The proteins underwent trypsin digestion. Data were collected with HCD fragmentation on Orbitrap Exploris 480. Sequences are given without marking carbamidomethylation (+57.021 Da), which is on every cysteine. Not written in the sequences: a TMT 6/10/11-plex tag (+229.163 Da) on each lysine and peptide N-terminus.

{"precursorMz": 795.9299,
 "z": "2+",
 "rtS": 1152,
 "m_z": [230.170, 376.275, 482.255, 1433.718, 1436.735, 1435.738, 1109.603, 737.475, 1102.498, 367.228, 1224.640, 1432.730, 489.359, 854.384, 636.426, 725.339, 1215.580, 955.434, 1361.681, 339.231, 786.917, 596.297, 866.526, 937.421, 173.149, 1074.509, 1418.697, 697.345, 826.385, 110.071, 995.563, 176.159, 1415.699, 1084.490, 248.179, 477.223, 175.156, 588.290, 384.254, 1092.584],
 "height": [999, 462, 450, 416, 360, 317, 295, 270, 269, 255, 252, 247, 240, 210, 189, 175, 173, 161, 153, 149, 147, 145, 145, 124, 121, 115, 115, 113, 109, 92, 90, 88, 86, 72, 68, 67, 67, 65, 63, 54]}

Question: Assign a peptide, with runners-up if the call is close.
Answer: HDNEETFLK (prob. 99%)

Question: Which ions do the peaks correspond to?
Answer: [(110.071, "imm(H)"), (230.170, "tag ion"), (339.231, "a(1)"), (367.228, "b(1)"), (376.275, "y(1)"), (482.255, "b(2)"), (489.359, "y(2)"), (596.297, "b(3)"), (636.426, "y(3)"), (697.345, "a(4)"), (725.339, "b(4)"), (737.475, "y(4)"), (786.917, "parent-H2O 2+"), (826.385, "a(5)"), (854.384, "b(5)"), (866.526, "y(5)"), (937.421, "b(6)-H2O"), (955.434, "b(6)"), (995.563, "y(6)"), (1074.509, "a(7)"), (1084.490, "b(7)-H2O"), (1092.584, "y(7)-NH3"), (1102.498, "b(7)"), (1109.603, "y(7)"), (1215.580, "b(8)"), (1224.640, "y(8)")]

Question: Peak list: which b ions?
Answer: b1, b2, b3, b4, b5, b6, b7 and b8.

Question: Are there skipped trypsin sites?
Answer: Count: 0.

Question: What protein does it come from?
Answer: Albumin (ALB, P02768), residues 152 to 160.